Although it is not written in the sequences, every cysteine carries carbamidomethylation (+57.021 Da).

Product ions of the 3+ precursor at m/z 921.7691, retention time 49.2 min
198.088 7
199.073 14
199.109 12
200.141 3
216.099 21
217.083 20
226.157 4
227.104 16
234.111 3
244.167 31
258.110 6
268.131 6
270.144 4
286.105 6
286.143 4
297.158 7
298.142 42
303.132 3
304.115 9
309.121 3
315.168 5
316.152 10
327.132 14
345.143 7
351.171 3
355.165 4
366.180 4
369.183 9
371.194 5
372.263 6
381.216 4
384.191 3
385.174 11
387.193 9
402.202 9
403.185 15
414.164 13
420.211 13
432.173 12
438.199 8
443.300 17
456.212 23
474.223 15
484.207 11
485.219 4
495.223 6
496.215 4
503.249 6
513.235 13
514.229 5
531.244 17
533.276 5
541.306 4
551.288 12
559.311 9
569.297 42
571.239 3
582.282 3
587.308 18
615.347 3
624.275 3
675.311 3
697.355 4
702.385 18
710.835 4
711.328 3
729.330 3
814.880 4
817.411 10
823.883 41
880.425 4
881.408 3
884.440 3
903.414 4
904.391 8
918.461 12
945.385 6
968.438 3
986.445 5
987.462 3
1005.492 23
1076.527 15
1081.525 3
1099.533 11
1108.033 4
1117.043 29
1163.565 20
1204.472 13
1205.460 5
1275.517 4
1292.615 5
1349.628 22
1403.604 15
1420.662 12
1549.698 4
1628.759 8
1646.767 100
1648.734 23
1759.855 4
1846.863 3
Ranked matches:
1. VSESQPTSTSIPEAGESASTDSGDAKPK - 99%
PTMs: none; Molecular formula: C112H183N31O50; Calculated mass: 2762.2730 Da; Mass error: +4.5 ppm; Intensity explained: 71%; Cleavages seen: 20 of 27; Protein match: UV excision repair protein RAD23 (100328606, D2CZY1); Species: Bombyx mori; Measured neutral mass: 2762.285 Da; Stretches of unproven order: V1-E3, P6-T9, G23-D24, P27-K28
Peaks accounted for: internal SQ-H2O at 198.088, internal SE-H2O at 199.073, internal PT at 199.109, internal AK at 200.141, internal SQ at 216.099, internal SE at 217.083, y2-H2O at 226.157, internal PE at 227.104, y2 at 244.167, internal EAG at 258.110, internal PTS-H2O at 268.131, internal SES-H2O at 286.105, internal PTS at 286.143, b3-H2O at 298.142, internal SES at 304.115, internal DAK at 315.168, b3 at 316.152, internal ESQ-H2O at 327.132, internal ESQ at 345.143, internal PEAG at 355.165, y3 at 372.263, b4-H2O at 385.174, b4 at 403.185, internal SESQ at 432.173, y4 at 443.300, internal PTSTS at 474.223, internal PEAGE at 484.207, y10++ at 503.249, b5-H2O at 513.235, b5 at 531.244, y5-NH3 at 541.306, internal PEAGES at 571.239, y12++ at 582.282, internal PTSTSI at 587.308, y6 at 615.347, y14++ at 675.311, y7 at 702.385, y15++ at 710.835, b7-H2O at 711.328, y17-H2O++ at 814.880, y8 at 817.411, y17++ at 823.883, y18++ at 880.425, y9 at 918.461, b10-H2O at 986.445, y10 at 1005.492, y11 at 1076.527, b11-H2O at 1099.533, y23-H2O++ at 1108.033, y23++ at 1117.043, y12 at 1163.565, y13 at 1292.615, y14 at 1349.628, y15 at 1420.662, y16 at 1549.698, y17-H2O at 1628.759, y17 at 1646.767, y18 at 1759.855, y19 at 1846.863

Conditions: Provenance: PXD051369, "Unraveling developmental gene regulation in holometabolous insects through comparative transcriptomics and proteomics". The material is from Bombyx mori. Sample conditions: material: whole animal; time: egg, freshly laid (white); stage: egg. Digestion protease: trypsin. Fragmentation was carried out by HCD, with Orbitrap Exploris 480 as the instrument.